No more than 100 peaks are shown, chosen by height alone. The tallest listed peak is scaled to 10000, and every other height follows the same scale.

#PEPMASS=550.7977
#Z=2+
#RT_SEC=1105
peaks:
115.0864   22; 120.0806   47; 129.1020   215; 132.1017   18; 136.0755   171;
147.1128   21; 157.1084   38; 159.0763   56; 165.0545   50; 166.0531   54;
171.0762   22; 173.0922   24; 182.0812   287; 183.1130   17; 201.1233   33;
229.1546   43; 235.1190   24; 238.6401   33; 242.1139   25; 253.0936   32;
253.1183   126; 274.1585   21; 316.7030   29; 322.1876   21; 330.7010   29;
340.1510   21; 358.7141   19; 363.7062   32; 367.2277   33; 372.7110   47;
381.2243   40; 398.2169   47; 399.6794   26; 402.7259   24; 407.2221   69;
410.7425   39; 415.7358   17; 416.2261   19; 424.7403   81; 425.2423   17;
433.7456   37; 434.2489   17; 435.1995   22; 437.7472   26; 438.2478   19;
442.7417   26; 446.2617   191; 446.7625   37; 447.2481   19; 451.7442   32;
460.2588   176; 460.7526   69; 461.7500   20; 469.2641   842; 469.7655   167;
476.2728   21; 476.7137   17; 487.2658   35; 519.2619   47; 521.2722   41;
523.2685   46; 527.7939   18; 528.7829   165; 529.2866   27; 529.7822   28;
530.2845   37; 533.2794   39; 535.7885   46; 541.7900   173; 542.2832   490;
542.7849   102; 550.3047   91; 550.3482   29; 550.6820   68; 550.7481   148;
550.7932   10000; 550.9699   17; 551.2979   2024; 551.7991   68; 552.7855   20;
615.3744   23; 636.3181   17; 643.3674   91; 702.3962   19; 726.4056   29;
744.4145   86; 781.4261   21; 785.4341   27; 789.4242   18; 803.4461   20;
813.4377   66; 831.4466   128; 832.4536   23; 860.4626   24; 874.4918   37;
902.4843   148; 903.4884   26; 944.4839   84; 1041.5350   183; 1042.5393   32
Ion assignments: 182.0812 = y1 | 253.1183 = y2 | 340.1510 = y3 | 781.4261 = y7 | 944.4839 = y8 | 476.2728 = b3 | 274.1585 = b4^2 | 330.7010 = b5^2 | 381.2243 = b6^2 | 424.7403 = b7^2 | 460.2588 = b8^2 | 530.2845 = b4-NH3 | 643.3674 = b5-NH3 | 322.1876 = b5-NH3^2 | 744.4145 = b6-NH3 | 372.7110 = b6-NH3^2 | 831.4466 = b7-NH3 | 415.7358 = b7-H2O^2 | 416.2261 = b7-NH3^2 | 902.4843 = b8-NH3 | 451.7442 = b8-NH3^2 | 541.7900 = prec-H2O^2 | 542.2832 = prec-NH3^2 | 550.7932 = prec^2 | 159.0763 = int(SA) | 136.0755 = immonium Y | 425.2423 = b7^2+i | 542.7849 = prec-NH3^2+i | 551.2979 = prec^2+i | 551.7991 = prec^2+2i | 832.4536 = b7-NH3+i | 903.4884 = b8-NH3+i
Sequence: RYRAITSAY - 99%
Mods: none | Chemical formula: C49H77N15O14 | Theoretical neutral mass: 1099.5774 Da | Mass error: +3.1 ppm | Explained intensity: 79% | Cleavages seen: 8 of 8 | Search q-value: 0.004 | Residues the ladder does not order: none

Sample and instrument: This one is from Homo sapiens. Sample details: strain: LP-1; material: cell line MHC class I immunopeptides; extract: 35% acetonitrile C18 elution. The peptides went into the measurement without being digested by a protease. MS2 spectra: HCD, acquired on Q Exactive.